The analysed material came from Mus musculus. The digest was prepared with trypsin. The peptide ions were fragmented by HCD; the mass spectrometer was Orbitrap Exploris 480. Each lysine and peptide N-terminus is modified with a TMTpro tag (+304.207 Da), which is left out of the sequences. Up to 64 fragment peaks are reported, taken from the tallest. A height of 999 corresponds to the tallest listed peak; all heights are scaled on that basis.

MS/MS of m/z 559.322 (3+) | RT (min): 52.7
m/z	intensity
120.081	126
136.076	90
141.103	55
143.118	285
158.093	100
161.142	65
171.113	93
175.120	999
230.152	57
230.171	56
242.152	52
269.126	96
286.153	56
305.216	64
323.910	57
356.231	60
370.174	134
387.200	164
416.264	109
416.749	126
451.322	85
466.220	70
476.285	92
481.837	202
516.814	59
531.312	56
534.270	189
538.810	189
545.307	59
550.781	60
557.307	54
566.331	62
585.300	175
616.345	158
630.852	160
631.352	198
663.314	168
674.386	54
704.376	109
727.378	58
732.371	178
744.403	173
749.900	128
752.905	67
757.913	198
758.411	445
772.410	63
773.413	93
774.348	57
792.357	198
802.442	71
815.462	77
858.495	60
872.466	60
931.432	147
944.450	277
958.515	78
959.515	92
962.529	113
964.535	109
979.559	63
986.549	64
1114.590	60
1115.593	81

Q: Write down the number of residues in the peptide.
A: 11 residues long.

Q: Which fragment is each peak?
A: 175.12 y_1, 416.26 y_3, 545.31 y_4, 616.35 y_5, 744.40 y_6, 1114.59 y_9, 566.33 b_7++, 630.85 b_8++, 158.09 y_1-NH3, 286.15 y_2-NH3, 727.38 y_6-NH3, 674.39 b_3-NH3, 802.44 b_4-NH3, 305.22 whole tag, 631.35 b_8++ iso1, 1115.59 y_9 iso1

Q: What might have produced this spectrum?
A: TREQLQAEIQR
Assignment confidence: 99%

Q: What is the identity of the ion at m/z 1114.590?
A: The annotation at m/z 1114.590 is y_9, which stands for the last 9 residues (EQLQAEIQR), charge 1+.

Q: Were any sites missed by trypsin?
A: Yes, 1; the enzyme did not cut after R2.